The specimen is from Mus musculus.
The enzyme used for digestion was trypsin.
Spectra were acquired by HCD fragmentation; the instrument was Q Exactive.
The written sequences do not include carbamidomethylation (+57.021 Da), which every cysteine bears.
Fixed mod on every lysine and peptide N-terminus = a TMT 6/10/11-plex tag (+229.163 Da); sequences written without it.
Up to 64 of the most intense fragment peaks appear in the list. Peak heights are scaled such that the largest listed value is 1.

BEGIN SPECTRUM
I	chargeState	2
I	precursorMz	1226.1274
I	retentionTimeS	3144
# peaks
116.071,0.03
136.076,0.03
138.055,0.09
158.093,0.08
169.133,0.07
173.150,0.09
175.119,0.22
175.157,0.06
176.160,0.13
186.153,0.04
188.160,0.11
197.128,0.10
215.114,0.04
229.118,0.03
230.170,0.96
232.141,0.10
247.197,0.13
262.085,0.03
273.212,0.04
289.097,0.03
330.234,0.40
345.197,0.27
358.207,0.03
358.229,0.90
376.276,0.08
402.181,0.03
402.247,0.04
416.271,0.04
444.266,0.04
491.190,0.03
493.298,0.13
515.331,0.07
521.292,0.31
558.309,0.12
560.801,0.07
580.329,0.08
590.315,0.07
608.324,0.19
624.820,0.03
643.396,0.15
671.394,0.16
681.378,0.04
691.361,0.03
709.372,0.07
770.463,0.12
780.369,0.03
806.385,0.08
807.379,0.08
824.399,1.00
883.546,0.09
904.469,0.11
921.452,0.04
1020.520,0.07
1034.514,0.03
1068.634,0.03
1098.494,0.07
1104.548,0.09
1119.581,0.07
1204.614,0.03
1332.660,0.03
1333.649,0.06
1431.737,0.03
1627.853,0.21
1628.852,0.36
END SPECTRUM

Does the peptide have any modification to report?
Nope.

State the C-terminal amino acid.
Arginine, symbol R.

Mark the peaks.
y1 +R 175.119, y2 +G 232.141, y4 +AV 402.247, y5 +L 515.331, y8 +TCQ 904.469, y10 +AE 1104.548, y12 +EV 1332.660, y13 +V 1431.737, y15 +PV 1627.853, b1 +Q 358.229, b2 +Y 521.292, b3 +S 608.324, b4 +T 709.372, b5 +D 824.399, b6 +P 921.452, b7 +V 1020.520, b8 +V 1119.581, y1-NH3 158.093, y2-NH3 215.114, b3-H2O 590.315, b4-H2O 691.361, b5-H2O 806.385, b5-NH3 807.379, a1 330.234, a2 493.298, a3 580.329, a4 681.378, internal PV-CO 169.133, internal PV 197.128, internal VE 229.118, internal TC 262.085, internal CQ 289.097, internal CQL 402.181, immonium Y 136.076, cleaved tag 230.170, y15 isotope 1628.852

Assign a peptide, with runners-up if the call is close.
{"QYSTDPVVEVAETCQLAVGR": "99%"}

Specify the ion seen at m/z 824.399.
That's b5 at m/z 824.399, in other words the first 5 residues (QYSTD), charge 1+.